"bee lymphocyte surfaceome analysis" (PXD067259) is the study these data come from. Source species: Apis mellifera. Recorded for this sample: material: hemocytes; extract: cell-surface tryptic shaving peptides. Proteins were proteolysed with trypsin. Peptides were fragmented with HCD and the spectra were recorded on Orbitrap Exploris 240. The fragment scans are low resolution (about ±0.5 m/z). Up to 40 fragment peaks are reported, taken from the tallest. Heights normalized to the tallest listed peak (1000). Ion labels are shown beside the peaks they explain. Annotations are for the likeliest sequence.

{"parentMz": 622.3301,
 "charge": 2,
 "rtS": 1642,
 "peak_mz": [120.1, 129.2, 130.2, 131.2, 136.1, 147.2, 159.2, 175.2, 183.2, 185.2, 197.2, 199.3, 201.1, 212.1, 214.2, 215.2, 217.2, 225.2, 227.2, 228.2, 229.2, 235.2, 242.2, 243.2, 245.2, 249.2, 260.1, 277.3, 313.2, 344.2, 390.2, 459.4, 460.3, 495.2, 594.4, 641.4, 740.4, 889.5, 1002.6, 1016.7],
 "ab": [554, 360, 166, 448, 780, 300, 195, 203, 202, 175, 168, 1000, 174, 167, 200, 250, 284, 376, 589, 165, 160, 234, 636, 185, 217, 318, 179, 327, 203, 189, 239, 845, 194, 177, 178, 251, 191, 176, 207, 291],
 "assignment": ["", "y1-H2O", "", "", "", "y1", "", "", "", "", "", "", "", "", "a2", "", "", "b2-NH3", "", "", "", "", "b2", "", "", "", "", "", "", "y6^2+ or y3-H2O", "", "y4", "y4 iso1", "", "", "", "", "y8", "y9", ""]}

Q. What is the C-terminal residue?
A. Lysine, symbol K.

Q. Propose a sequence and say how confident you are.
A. LQLSDLDPNTK [high]

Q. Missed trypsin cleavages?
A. No missed sites.

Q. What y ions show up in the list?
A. y1, y4, y8 and y9.